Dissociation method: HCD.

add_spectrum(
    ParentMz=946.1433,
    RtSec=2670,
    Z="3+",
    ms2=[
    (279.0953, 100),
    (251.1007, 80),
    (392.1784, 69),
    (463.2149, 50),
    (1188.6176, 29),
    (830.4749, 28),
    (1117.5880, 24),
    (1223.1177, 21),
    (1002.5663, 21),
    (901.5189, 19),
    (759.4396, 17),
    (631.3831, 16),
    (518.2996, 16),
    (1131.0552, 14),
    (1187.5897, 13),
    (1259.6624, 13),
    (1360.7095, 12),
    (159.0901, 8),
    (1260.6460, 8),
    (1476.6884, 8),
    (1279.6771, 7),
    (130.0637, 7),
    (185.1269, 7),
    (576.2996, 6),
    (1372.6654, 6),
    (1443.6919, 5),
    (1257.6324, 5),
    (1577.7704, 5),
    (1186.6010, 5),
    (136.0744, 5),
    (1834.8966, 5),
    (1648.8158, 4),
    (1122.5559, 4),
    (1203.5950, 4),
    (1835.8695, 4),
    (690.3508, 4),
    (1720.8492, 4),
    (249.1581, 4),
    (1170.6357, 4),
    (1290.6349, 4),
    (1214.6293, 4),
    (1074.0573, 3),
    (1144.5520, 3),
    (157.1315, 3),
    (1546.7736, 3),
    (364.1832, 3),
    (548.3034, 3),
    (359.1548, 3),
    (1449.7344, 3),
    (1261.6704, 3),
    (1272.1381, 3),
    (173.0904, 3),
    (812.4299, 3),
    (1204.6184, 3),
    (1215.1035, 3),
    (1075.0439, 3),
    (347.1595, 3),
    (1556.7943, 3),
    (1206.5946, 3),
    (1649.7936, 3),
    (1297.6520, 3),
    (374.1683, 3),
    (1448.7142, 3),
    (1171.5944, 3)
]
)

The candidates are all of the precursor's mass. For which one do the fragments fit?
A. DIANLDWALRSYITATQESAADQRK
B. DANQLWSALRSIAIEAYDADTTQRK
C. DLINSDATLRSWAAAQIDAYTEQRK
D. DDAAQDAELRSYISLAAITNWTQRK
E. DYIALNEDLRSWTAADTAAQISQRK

Chosen: E (DYIALNEDLRSWTAADTAAQISQRK).

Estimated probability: 99%
Interpreted peaks: 279.0953: b2; 251.1007: a2; 392.1784: b3; 463.2149: b4; 1188.6176: y11; 830.4749: y7; 1117.5880: y10; 1223.1177: y22^2; 1002.5663: y9; 901.5189: y8; 759.4396: y6; 631.3831: y5; 518.2996: y4; 1131.0552: y20^2; 1187.5897: y21^2; 1259.6624: y12; 1360.7095: y13; 159.0901: immonium W; 1476.6884: b12; 1279.6771: y23^2; 185.1269: internal-IA; 576.2996: b5; 1577.7704: b13; 136.0744: immonium Y; 1648.8158: b14; 1122.5559: y20-17^2; 1203.5950: b10; 690.3508: b6; 1170.6357: y11-18; 1290.6349: b11; 1214.6293: y22-17^2; 1074.0573: y19^2; 157.1315: internal-IA-28; 1546.7736: y14; 364.1832: a3; 548.3034: a5; 359.1548: internal-TAAD; 173.0904: internal-TA; 374.1683: b3-18; 1448.7142: a12; 1171.5944: y11-17